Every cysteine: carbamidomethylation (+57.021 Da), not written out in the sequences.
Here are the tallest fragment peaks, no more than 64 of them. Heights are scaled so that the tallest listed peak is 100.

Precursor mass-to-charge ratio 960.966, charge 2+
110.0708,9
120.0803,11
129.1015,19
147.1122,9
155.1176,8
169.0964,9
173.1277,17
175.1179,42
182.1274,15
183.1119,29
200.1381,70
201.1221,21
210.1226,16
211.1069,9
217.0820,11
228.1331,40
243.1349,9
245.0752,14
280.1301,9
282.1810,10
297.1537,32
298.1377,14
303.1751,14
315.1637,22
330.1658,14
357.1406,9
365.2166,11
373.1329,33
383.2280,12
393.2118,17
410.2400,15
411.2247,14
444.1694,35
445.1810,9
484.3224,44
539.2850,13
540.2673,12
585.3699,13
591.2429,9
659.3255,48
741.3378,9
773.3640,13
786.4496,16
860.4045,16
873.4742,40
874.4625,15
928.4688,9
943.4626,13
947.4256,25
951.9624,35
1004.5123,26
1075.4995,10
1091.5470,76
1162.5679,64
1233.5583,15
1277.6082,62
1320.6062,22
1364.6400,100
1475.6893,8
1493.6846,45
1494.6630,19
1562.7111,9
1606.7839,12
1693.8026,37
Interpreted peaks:
| m/z | ion |
|---|---|
| 175.1179 | y1 +R |
| 484.3224 | y4 +PLV |
| 585.3699 | y5 +T |
| 786.4496 | y7 +SN |
| 873.4742 | y8 +S |
| 1004.5123 | y9 +M |
| 1091.5470 | y10 +S |
| 1277.6082 | y12 +N[Deamidated]A |
| 1364.6400 | y13 +S |
| 1493.6846 | y14 +E |
| 1693.8026 | y16 +SL |
| 228.1331 | b2 +QV |
| 315.1637 | b3 +S |
| 210.1226 | b2-18 |
| 211.1069 | b2-17 |
| 297.1537 | b3-18 |
| 298.1377 | b3-17 |
| 410.2400 | b4-18 |
| 411.2247 | b4-17 |
| 539.2850 | b5-18 |
| 540.2673 | b5-17 |
| 741.3378 | b7-18 |
| 200.1381 | a2 |
| 951.9624 | parent-18^2+ |
| 173.1277 | SL-28 internal |
| 183.1119 | SL-18 internal |
| 201.1221 | SL internal |
| 217.0820 | ES internal |
| 243.1349 | LE internal |
| 330.1658 | SLE internal |
ID: QVSLESN[Deamidated]ASMSSNTPLVR (confidence 99%)
Intensity explained: 62%
Bond coverage: 12 of 17
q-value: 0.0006
Protein: Fibroblast growth factor receptor 3 (FGFR3, P22607)
Position in protein: 422-439
Species: Homo sapiens
Residues whose order the peaks leave open: Q1-V2, N7-A8, S12-N13, P15-V17

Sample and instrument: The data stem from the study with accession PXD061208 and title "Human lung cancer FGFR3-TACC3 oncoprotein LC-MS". The sample originates from Homo sapiens. Sample conditions: strain: A549; material: cell lysate immunoprecipitate; extract: anti-FLAG immunoprecipitation. Enzyme: trypsin. Run on Orbitrap Exploris 480, fragmented with HCD.